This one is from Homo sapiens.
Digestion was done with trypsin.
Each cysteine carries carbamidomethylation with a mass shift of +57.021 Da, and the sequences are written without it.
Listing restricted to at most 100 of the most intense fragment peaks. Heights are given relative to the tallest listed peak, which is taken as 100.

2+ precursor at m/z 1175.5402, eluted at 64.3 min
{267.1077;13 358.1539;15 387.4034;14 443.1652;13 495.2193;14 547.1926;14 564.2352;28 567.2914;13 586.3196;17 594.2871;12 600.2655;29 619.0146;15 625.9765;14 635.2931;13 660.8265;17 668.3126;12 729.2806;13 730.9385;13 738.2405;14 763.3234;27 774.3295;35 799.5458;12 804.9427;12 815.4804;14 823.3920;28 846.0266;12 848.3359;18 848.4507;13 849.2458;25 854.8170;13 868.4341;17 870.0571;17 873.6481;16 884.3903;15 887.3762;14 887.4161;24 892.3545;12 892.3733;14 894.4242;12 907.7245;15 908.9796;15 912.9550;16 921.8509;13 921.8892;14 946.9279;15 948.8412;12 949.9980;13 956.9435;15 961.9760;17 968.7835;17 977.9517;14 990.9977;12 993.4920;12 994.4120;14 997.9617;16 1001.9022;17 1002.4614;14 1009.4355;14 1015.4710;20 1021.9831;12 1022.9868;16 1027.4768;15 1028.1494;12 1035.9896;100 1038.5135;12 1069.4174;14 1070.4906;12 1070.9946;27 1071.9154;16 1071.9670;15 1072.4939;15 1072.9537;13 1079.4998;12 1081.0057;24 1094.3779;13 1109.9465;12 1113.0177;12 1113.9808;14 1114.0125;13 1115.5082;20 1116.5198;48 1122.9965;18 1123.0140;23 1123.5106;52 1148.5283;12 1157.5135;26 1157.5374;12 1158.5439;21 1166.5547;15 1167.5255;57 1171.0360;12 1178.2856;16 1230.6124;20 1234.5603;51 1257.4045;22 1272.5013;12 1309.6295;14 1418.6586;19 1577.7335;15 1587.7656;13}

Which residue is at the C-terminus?
S = serine.

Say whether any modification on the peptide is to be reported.
No.

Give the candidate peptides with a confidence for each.
DIENQYETQITQIEHEVSSS
Match probability: 0.99

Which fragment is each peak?
  1035.9896 b17++
  1123.5106 b19++ 13C
  1234.5603 b10
  1116.5198 y10
  774.3295 y7
  600.2655 b5
  1070.9946 b18-NH3++
  763.3234 b6
  887.4161 y8
  1123.0140 b19++
  1015.4710 y9
  1166.5547 precursor-H2O++
  1027.4768 b17-NH3++
  977.9517 b16-NH3++
  495.2193 internal EHEV
  892.3733 b7
  1114.0125 b19-H2O++
  1587.7656 y14
  1079.4998 b18++
  1070.4906 b18-H2O++